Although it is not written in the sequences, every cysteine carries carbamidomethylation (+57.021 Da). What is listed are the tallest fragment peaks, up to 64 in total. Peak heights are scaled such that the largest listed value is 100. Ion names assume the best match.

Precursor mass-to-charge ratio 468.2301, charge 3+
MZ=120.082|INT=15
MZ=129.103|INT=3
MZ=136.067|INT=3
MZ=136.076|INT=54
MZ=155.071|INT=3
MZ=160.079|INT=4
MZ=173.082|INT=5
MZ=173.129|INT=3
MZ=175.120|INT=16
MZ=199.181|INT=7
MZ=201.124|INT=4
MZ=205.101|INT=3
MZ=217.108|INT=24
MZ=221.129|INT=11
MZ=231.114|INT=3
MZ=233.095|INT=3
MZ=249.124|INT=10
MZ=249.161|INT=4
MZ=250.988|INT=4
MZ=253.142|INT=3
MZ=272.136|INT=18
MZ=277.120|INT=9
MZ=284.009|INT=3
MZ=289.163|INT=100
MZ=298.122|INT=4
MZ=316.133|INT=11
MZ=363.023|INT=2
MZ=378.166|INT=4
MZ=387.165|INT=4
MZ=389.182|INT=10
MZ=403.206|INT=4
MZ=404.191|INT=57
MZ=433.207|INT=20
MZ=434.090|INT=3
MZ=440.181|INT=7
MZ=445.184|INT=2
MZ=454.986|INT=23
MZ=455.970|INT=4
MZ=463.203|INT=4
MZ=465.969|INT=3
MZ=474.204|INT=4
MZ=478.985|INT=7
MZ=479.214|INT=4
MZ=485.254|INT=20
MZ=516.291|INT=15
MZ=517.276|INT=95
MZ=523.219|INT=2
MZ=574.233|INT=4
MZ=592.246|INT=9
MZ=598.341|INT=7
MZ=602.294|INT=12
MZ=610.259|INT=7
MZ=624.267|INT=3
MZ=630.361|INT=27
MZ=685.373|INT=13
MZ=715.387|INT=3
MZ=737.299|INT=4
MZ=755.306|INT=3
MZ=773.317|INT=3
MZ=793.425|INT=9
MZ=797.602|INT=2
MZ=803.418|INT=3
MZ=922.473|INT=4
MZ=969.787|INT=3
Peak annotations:
289.163  y2
517.276  y4
404.191  y3
136.076  Imm-Y
630.361  y5
272.136  y2-NH3
175.120  y1
120.082  Imm-F
316.133  b3-H2O
221.129  internal TF-CO
249.124  internal TF
592.246  b5-H2O
793.425  y6
277.120  internal FE
610.259  b5
440.181  internal FEY
378.166  internal TFE
479.214  internal TTFE
922.473  y7
463.203  b4-H2O
387.165  y3-NH3
755.306  b6-H2O
205.101  a2
233.095  b2
773.317  b6
231.114  internal TF-H2O
Call: MTTFEYLIN[+0.9840]NR (prob. 99%)
Modifications: deamidation on N9
Theoretical neutral mass: 1401.6599 Da
Mass error: +6.1 ppm
Matched intensity: 67%
Bonds covered: 8 of 10
From protein: Palmitoyltransferase ZDHHC11 (ZDHHC11, Q9H8X9)
Location: 266-276
Observed mass: 1401.668 Da
Order taken from the database: M1-T2, T3-F4

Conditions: Species sampled: Homo sapiens. The enzyme used for digestion was trypsin. Ions fragmented via HCD.